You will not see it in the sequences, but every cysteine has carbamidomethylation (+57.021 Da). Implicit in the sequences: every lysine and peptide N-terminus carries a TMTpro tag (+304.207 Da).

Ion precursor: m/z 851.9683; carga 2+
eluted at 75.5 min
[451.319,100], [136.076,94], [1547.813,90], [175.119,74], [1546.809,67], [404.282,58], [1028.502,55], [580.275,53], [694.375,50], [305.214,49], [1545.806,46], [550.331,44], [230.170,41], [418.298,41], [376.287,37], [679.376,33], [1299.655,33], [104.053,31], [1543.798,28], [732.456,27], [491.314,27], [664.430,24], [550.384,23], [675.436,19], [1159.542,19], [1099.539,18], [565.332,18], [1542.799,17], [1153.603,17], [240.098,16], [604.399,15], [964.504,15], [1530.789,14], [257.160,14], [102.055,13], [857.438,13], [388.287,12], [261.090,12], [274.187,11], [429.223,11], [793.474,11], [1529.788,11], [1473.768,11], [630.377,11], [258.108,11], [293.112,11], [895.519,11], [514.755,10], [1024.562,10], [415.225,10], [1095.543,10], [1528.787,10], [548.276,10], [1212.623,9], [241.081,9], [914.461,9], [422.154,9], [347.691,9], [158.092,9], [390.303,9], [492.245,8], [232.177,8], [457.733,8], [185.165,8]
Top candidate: VSLAGYEEYIVR
Posterior probability: 99%
Modifications: only the fixed ones
Molecular formula: C72[13C]7H124N16[15N]2O23
Mass error: -2.5 ppm
Species: Arabidopsis thaliana
Precursor neutral mass: 1701.922 Da
Residues whose order the peaks leave open: Y9-I10
Matched peaks:
ion	m/z
E immonium	102.055
Y immonium	136.076
y1-NH3+	158.092
y1+	175.119
y2-NH3+	257.160
y2+	274.187
tag ion	305.214
a1+	376.287
b1+	404.282
YEE internal	422.154
b2+	491.314
y8++	514.755
y4+	550.331
b3+	604.399
b4+	675.436
y5+	679.376
b5+	732.456
b6+	895.519
b7+	1024.562
y8+	1028.502
y9+	1099.539
b8+	1153.603
y10+	1212.623
y11+	1299.655
Another precursor seems to contribute: LM[Oxidation]EYGNMLVMEQENVK, charge 3, m/z 851.44; its peaks: y1+ 451.319, y2+ 550.384, b2+ 565.332, y3+ 664.430, b3+ 694.375, y4+ 793.474, b4+ 857.438, b5+ 914.461, b7+ 1159.542

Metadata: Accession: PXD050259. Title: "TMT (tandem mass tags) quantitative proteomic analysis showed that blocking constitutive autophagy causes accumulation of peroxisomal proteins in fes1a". The specimen is from Arabidopsis thaliana. The protease here was trypsin. Tandem mass spectra were obtained on Q Exactive HF by means of HCD fragmentation.